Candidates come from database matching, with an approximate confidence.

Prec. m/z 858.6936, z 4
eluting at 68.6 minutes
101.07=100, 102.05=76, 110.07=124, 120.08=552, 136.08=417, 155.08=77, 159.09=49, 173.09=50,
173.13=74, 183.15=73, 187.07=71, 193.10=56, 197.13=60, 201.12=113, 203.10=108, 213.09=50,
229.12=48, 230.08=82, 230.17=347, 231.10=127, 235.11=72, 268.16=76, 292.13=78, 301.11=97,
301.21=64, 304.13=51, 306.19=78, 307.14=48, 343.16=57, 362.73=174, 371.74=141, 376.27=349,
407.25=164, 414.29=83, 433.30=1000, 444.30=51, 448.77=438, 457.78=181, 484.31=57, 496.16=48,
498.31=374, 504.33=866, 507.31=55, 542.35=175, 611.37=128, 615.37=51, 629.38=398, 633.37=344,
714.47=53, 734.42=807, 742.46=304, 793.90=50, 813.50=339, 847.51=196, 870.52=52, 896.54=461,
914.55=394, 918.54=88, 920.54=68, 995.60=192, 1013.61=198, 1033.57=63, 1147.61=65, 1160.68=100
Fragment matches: 376.27 -> y1+ +K(tmt) | 433.30 -> y2+ +G | 504.33 -> y3+ +A | 633.37 -> y4+ +E | 734.42 -> y5+ +T | 847.51 -> y6+ +I | 918.54 -> y7+ +A | 1033.57 -> y8+ +D | 1147.61 -> y9+ +N | 301.21 -> b1+ +(tmt)-A | 414.29 -> b2+ +L | 542.35 -> b3+ +Q | 629.38 -> b4+ +S | 742.46 -> b5+ +L | 813.50 -> b6+ +A | 914.55 -> b7+ +T | 1013.61 -> b8+ +V | 1160.68 -> b9+ +F | 615.37 -> y4-H2O+ | 611.37 -> b4-H2O+ | 896.54 -> b7-H2O+ | 995.60 -> b8-H2O+ | 714.47 -> a5+ | 155.08 -> int AT-H2O | 173.09 -> int AT | 173.13 -> int SL-CO | 187.07 -> int GE | 201.12 -> int SL | 203.10 -> int ET-CO | 213.09 -> int ET-H2O | 229.12 -> int DL | 230.08 -> int ND | 231.10 -> int ET | 235.11 -> int FS | 292.13 -> int YQ | 301.11 -> int NDA | 343.16 -> int DLN | 101.07 -> immonium Q | 102.05 -> immonium E | 120.08 -> immonium F | 136.08 -> immonium Y | 230.17 -> intact tag
Proposed sequence: (tmt)-ALQSLATVFSSSGYQGETDLNDAITEAGK(tmt) (very strong, 99%)
Formula: C143[13C]8H241N35[15N]2O53 | Precursor error: -1.6 ppm | Intensity explained: 79% | Bonds covered: 18 of 28 | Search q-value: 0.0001 | From protein: Sorting nexin-9 (SNX9, Q9Y5X1) | Organism: Homo sapiens | Neutral mass: 3430.745 Da

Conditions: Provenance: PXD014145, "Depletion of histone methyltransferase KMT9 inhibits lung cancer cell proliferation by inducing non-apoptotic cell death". The sample is from Homo sapiens. Sample details: strain: A549; material: cells; time: 3 days after transfection; medium: DMEM with 10% fetal calf serum; mixed conditions: siControl and siKMT9alpha knock-down, 4 replicates each. Digestion was done with trypsin. The peptide ions were fragmented by HCD; the mass spectrometer was Q Exactive.